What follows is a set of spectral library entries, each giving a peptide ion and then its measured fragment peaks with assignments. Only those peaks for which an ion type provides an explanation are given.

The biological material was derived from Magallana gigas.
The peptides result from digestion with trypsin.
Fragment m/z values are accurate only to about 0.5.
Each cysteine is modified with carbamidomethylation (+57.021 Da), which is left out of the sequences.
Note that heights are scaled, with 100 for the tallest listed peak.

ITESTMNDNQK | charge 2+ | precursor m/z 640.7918
-----
pk 632.0 100 (p-H2O^2)
pk 618.3 39 (y5)
pk 937.4 34 (y8)
pk 1066.4 34 (y9)
pk 749.3 26 (y6)
pk 850.3 20 (y7)
pk 533.8 18 (y9^2)
pk 1067.4 16 (y9 isotope)
pk 619.3 15 (y5 isotope)
pk 504.3 14 (y4)
pk 938.3 10 (y8 isotope)
pk 750.4 8 (y6 isotope)
pk 326.3 8 (b3-H2O)
pk 389.3 8 (y3)
pk 532.4 7 (b5)
pk 851.4 7 (y7 isotope)
pk 514.2 6 (b5-H2O)
pk 892.4 6 (b8)
pk 663.3 6 (b6)
pk 431.2 5 (b4)
pk 777.4 5 (b7)
-----
How sure: 0.99